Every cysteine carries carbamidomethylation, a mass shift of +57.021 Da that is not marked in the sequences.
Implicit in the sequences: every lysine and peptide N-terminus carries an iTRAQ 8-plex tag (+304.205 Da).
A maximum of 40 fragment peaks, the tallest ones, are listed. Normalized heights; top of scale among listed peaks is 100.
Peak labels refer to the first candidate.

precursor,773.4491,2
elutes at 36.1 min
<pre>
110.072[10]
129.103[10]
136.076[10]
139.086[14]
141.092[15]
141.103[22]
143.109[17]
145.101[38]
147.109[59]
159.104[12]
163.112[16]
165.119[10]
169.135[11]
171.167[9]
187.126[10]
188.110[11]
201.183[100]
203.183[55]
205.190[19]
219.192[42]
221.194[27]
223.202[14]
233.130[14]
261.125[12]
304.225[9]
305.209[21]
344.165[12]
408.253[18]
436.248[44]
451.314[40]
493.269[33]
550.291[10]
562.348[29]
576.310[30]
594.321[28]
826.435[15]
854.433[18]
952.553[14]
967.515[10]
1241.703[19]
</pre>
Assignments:
y1 +K 451.314
b1 +M 436.248
b2 +G 493.269
b3 +T 594.321
b5 +PY 854.433
b6 +L 967.515
y2-NH3 562.348
b3-H2O 576.310
a1 408.253
a5 826.435
Y immonium 136.076
tag ion 305.209
Ranked matches:
#1 MGTPYLQK - 0.99
Mods: only the fixed ones | Precursor mass error: -0.6 ppm | Share of listed intensity explained: 33% | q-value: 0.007 | Observed mass: 1544.884 Da | Order taken from the database: P4-Y5

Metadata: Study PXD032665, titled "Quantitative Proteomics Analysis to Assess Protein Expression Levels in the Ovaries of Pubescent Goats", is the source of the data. Sample origin: Capra hircus. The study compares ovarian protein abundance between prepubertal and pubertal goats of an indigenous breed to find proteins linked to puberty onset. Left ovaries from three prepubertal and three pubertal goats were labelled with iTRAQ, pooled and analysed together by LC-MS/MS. Recorded for this sample: strain: Anhui white goat; material: ovary; itraq mix: prepubertal and pubertal ovaries. For digestion, trypsin was used. Spectra were acquired on Q Exactive HF.